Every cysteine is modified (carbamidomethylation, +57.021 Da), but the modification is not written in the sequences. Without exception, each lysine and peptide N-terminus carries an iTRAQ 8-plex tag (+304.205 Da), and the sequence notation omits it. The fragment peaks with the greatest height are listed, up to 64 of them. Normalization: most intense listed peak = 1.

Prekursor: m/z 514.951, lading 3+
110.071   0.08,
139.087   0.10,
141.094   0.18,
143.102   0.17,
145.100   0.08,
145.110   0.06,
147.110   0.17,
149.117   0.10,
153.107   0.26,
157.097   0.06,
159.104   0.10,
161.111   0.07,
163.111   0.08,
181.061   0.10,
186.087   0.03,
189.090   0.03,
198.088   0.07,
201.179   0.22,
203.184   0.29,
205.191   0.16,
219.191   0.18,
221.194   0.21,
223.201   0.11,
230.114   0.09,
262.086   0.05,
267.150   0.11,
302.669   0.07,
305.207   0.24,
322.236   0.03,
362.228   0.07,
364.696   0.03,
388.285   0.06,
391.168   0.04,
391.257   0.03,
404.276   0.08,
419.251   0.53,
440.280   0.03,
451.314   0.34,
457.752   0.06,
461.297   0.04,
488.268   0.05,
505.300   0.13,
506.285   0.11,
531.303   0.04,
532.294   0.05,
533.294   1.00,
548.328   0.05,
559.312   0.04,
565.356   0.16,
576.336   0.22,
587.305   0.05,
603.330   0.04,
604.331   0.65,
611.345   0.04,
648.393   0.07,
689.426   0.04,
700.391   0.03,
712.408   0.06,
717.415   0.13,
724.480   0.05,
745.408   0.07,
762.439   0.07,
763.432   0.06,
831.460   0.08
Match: NNAINM[Oxidation]NK (50%); else NNALNM[Oxidation]NK (50%)
These differ only by I and L, which have the same mass.
Observed mass: 1541.831 Da
Ions assigned, taking the likeliest candidate:
533.294	b2
604.331	b3
419.251	b1
451.314	y1
576.336	a3
565.356	y2
505.300	a2
717.415	b4
831.460	b5
762.439	y4-CH4SO
648.393	y3-CH4SO
262.086	int(NM[Oxidation])
548.328	y2-NH3
587.305	b3-NH3
700.391	b4-NH3
186.087	int(NA)
391.257	a1

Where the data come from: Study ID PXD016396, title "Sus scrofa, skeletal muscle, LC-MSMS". The sample material stems from Sus scrofa domesticus. Sample conditions: run type: fraction series; strain: Duroc x Landrace x Large White crossbred; material: longissimus dorsi skeletal muscle; multiplexed diets: control (1.31% lysine), lysine deficiency (0.83% lysine), lysine rescue, pooled reference; fraction: 12. The proteins were cleaved with trypsin. Spectra were recorded on Orbitrap Fusion using HCD fragmentation.